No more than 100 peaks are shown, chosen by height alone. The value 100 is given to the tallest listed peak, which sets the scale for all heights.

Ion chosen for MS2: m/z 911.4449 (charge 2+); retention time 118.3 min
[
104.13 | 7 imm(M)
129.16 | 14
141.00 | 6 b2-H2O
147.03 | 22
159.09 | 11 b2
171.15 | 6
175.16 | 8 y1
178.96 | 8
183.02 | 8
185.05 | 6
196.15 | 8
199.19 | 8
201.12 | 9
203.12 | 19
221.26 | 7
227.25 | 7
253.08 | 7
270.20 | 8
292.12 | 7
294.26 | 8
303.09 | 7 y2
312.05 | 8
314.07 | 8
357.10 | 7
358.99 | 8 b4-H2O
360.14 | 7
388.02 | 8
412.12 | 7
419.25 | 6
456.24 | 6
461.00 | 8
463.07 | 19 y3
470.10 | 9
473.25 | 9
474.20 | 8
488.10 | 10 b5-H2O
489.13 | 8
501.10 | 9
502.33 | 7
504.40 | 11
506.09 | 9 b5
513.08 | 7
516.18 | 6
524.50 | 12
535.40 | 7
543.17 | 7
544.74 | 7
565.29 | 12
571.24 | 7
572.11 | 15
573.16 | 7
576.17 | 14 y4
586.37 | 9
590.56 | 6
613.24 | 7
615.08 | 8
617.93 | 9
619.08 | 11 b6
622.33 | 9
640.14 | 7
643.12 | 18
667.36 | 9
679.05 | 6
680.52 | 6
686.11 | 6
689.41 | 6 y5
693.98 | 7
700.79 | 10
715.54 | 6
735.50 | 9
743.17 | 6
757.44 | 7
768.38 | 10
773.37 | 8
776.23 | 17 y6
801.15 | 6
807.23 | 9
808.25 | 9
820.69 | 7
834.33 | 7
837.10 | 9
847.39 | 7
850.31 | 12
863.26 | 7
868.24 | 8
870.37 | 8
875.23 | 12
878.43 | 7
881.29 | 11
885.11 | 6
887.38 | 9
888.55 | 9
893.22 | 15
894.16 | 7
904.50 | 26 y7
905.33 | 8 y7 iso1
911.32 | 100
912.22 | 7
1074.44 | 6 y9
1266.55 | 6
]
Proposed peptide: SAMSEIEGIQSLIC[+57.0215]QR
Confidence: confident
Competing matches: none close
Chemical formula: C74H128N22O27S2 | Theoretical neutral mass: 1820.8761 Da | Precursor mass error: -0.5 ppm | Bond coverage: 11 of 15 | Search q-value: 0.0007 | Source protein: Rho guanine nucleotide exchange factor 18 (Arhgef18, Q6P9R4) | Location: 913-928 | Precursor neutral mass: 1820.875 Da | Residues the ladder does not order: S1-A2, M3-E5, G8-I9

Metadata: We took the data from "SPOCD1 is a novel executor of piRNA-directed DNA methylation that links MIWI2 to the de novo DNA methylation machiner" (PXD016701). Taxon: Mus musculus. The sample: material: foetal testis; time: embryonic day 16.5; genotype: Spocd1 HA-tagged (Spocd1HA/+); treatment: benzonase; extract: anti-HA immunoprecipitation. Digest: trypsin. Mass spectrometer: Orbitrap Fusion Lumos. Fragmentation method: HCD. Fragments were measured at unit resolution, so match them within 0.5 m/z.